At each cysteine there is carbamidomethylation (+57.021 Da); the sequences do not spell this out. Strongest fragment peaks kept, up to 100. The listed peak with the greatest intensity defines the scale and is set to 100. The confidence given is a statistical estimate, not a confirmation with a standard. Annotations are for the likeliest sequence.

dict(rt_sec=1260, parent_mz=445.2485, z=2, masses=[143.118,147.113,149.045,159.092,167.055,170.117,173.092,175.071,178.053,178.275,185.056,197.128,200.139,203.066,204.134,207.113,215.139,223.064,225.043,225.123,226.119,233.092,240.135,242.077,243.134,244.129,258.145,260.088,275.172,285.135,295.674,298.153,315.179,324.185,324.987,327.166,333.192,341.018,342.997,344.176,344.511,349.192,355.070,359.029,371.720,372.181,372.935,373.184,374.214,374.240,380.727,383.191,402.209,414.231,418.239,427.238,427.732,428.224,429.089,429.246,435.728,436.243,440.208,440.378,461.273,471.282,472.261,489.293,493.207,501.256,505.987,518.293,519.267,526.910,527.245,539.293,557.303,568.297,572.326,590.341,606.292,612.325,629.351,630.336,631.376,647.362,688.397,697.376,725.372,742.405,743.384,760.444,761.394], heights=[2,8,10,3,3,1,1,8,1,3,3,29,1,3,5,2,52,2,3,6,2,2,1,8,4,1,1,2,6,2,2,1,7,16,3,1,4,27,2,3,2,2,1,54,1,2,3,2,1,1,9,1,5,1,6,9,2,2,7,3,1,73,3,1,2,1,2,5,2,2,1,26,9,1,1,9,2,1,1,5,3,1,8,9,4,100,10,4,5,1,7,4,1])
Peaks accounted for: y1 = 147.113; imm(W) = 159.092; a2 = 215.139; b2-H2O = 225.123; b2 = 243.134; y4^2 = 295.674; y5-H2O^2 = 315.179; y5^2 = 324.185; y2 = 333.192; y6-H2O^2 = 371.720; y6^2 = 380.727; b4-H2O = 383.191; precursor-H2O^2 = 436.243; y3-H2O = 471.282; y3-NH3 = 472.261; y3 = 489.293; internal GTRW = 501.256; b5-H2O = 539.293; b5 = 557.303; y4-H2O = 572.326; y4 = 590.341; y5-H2O = 629.351; y5-NH3 = 630.336; y5 = 647.362; b6-H2O = 725.372; b6 = 743.384; y6 = 760.444
Likeliest peptide: EIGTRWK - high, 99%
Modified residues: none
Theoretical neutral mass: 888.4818 Da
Matched intensity: 52%
Cleavages seen: 6 of 6
Protein match: Ubiquitin carboxyl-terminal hydrolase 53 (USP53, Q70EK8)
Residues: 324-330
Protein's organism: Homo sapiens

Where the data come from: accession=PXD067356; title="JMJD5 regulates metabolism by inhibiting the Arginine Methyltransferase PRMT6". The study covers Homo sapiens and Mus musculus. Sample details: genotype: JMJD5 wild type. The protease here was trypsin. Which instrument and fragmentation? Orbitrap Fusion Lumos and HCD.